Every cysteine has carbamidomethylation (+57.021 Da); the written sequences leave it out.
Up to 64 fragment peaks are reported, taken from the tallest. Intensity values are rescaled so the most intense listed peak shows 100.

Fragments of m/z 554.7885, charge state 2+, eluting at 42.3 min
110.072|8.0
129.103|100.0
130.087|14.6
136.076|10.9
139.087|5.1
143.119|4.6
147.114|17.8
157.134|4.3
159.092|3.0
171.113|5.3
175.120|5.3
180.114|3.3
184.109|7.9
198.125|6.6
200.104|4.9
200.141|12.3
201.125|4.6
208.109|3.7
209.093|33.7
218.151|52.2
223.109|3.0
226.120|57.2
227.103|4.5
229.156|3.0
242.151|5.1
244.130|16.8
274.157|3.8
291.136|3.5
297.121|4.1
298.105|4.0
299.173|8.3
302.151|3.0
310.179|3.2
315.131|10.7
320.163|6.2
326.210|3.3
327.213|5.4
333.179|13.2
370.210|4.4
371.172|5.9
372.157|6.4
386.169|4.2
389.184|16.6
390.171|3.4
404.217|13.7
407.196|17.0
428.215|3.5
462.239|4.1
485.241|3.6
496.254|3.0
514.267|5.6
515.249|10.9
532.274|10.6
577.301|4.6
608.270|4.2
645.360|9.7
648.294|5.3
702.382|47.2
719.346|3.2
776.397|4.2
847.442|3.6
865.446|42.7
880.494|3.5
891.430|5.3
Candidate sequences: {"DKYGIQADAK": "99%"}
Mods: none | Error: +5.8 ppm | Matched intensity: 78% | Source protein: Fermitin family homolog 2 (FERMT2, Q96AC1) | Protein's organism: Homo sapiens | Order not shown by the fragments: D1-K2
Peak annotations:
110.072|8.0 ?
129.103|100.0 y1-H2O
130.087|14.6 y1-NH3
136.076|10.9 immonium Y
139.087|5.1 ?
143.119|4.6 int(GI-CO)
147.114|17.8 y1
157.134|4.3 ?
159.092|3.0 ?
171.113|5.3 int(GI)
175.120|5.3 ?
180.114|3.3 ?
184.109|7.9 ?
198.125|6.6 ?
200.104|4.9 int(QA)
200.141|12.3 y2-H2O
201.125|4.6 y2-NH3
208.109|3.7 ?
209.093|33.7 ?
218.151|52.2 y2
223.109|3.0 ?
226.120|57.2 b2-H2O
227.103|4.5 b2-NH3
229.156|3.0 ?
242.151|5.1 int(IQ)
244.130|16.8 b2
274.157|3.8 ?
291.136|3.5 ?
297.121|4.1 ?
298.105|4.0 ?
299.173|8.3 int(GIQ)
302.151|3.0 ?
310.179|3.2 ?
315.131|10.7 int(QAD)
320.163|6.2 ?
326.210|3.3 ?
327.213|5.4 ?
333.179|13.2 y3
370.210|4.4 int(GIQA)
371.172|5.9 ?
372.157|6.4 ?
386.169|4.2 int(QADA)
389.184|16.6 b3-H2O
390.171|3.4 b3-NH3
404.217|13.7 y4
407.196|17.0 b3
428.215|3.5 int(IQAD)
462.239|4.1 int(YGIQ)
485.241|3.6 ?
496.254|3.0 ?
514.267|5.6 y5-H2O
515.249|10.9 y5-NH3
532.274|10.6 y5
577.301|4.6 b5
608.270|4.2 ?
645.360|9.7 y6
648.294|5.3 ?
702.382|47.2 y7
719.346|3.2 ?
776.397|4.2 b7
847.442|3.6 y8-H2O
865.446|42.7 y8
880.494|3.5 ?
891.430|5.3 b8

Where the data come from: Derived from Homo sapiens. For these spectra the fragmentation method was HCD.